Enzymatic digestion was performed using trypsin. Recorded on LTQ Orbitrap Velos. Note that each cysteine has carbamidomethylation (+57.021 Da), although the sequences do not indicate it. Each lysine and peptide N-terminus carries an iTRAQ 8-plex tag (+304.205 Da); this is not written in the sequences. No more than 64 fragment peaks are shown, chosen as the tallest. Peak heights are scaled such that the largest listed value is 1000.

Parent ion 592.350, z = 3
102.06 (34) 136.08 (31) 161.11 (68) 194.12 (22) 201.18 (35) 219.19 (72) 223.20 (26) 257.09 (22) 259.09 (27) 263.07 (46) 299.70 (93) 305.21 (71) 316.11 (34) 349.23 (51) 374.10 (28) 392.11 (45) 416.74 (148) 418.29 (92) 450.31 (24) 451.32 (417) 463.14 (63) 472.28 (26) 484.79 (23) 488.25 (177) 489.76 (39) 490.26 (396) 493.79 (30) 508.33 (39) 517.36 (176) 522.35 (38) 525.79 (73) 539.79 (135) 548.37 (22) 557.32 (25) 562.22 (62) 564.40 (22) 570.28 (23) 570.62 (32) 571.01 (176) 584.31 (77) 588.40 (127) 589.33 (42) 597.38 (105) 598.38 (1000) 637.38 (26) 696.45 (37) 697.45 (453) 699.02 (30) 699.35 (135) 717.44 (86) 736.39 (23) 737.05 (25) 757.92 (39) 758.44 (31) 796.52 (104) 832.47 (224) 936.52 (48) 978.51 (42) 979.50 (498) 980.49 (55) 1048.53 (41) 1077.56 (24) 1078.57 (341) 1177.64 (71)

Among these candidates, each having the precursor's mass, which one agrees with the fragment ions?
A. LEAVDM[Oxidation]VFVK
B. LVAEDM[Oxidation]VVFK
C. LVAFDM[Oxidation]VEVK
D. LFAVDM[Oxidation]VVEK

The answer is B. b and y ions matched in the spectrum: 10 for A, 15 for B, 4 for C and 2 for D.

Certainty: near certain, 99%
Matched peaks:
451.32	y(1)
598.38	y(2)
299.70	y(2)²⁺
697.45	y(3)
349.23	y(3)²⁺
796.52	y(4)
472.28	y(5)²⁺
418.29	b(1)
517.36	b(2)
588.40	b(3)
717.44	b(4)
832.47	b(5)
979.50	b(6)
1078.57	b(7)
1177.64	b(8)
571.01	parent-CH4SO³⁺
263.07	internal-DM[Oxidation]
316.11	internal-AED
374.10	internal-EDM[Oxidation]-H2O
392.11	internal-EDM[Oxidation]
463.14	internal-AEDM[Oxidation]
102.06	E immonium
305.21	whole tag